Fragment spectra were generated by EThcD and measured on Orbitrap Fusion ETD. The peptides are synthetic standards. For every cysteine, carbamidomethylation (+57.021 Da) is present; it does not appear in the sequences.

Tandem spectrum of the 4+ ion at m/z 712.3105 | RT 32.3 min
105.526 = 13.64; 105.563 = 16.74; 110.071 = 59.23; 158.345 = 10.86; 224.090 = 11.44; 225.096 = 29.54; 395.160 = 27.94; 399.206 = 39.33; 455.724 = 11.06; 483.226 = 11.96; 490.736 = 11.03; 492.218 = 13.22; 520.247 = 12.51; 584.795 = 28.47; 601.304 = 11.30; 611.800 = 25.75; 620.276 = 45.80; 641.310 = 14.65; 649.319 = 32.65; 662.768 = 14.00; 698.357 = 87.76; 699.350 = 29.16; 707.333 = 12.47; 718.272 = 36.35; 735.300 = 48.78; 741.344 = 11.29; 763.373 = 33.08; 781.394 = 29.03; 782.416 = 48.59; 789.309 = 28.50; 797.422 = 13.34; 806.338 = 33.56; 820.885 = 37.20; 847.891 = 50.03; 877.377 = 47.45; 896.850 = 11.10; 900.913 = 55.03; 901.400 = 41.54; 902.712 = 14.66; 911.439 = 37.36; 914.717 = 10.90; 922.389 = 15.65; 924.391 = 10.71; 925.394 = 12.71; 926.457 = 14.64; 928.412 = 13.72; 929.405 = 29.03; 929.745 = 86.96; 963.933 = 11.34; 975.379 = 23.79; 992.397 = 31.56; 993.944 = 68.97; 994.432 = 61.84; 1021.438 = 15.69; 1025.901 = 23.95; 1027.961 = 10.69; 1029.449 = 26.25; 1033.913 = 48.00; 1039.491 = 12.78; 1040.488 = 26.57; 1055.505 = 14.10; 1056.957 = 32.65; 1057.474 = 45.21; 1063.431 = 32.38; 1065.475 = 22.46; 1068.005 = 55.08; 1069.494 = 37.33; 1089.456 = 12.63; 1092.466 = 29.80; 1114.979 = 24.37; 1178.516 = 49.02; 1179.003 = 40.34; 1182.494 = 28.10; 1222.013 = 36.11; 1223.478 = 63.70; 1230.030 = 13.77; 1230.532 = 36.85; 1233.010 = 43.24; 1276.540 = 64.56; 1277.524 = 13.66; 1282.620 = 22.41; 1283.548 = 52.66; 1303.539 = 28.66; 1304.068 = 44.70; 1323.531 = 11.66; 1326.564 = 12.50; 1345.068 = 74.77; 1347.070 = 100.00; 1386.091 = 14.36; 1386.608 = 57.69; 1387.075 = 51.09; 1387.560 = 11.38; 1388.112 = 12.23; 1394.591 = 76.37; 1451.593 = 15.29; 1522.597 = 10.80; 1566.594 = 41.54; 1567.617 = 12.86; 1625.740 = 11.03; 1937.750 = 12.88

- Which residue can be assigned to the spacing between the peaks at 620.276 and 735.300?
  Delta = 115.024; match: aspartate (D) (residue mass 115.027).

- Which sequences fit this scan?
  1. HSYSQDAADACDIDEIEEVPTTSHR | secure

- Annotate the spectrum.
  110.07 is imm(H), 225.10 is b2, 395.16 is b7^2+, 399.21 is y3, 455.72 is z8^2+, 483.23 is y4-NH3, 492.22 is c4, 520.25 is z9^2+, 584.80 is y10^2+, 601.30 is y5, 620.28 is c5, 641.31 is z11^2+, 649.32 is y11^2+, 698.36 is y6, 718.27 is b6, 735.30 is c6, 763.37 is y13^2+, 781.39 is z7, 782.42 is z7+H, 789.31 is b7, 797.42 is y7, 806.34 is c7, 820.89 is y14^2+, 877.38 is c8, 900.91 is y15^2+, 926.46 is y8, 928.41 is z16^2+, 975.38 is b9, 992.40 is c9, 993.94 is y17^2+, 1021.44 is z18^2+, 1029.45 is y18^2+, 1033.91 is c18^2+, 1039.49 is z9, 1040.49 is z9+H, 1055.51 is y9, 1056.96 is z19^2+, 1063.43 is c10, 1178.52 is z21^2+, 1182.49 is c21^2+, 1222.01 is z22^2+, 1223.48 is c11, 1230.03 is y22^2+, 1230.53 is y22^2+ M+1, 1233.01 is c22^2+, 1276.54 is c23^2+, 1282.62 is z11+H, 1303.54 is z23^2+, 1345.07 is c24^2+, 1347.07 is z24^2+, 1451.59 is c13, 1566.59 is c14, 1937.75 is c17

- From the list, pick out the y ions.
  y3, y5, y6, y7, y8, y9, y10, y11, y13, y14, y15, y17, y18 and y22.

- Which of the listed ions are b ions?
  b2, b6, b7 and b9.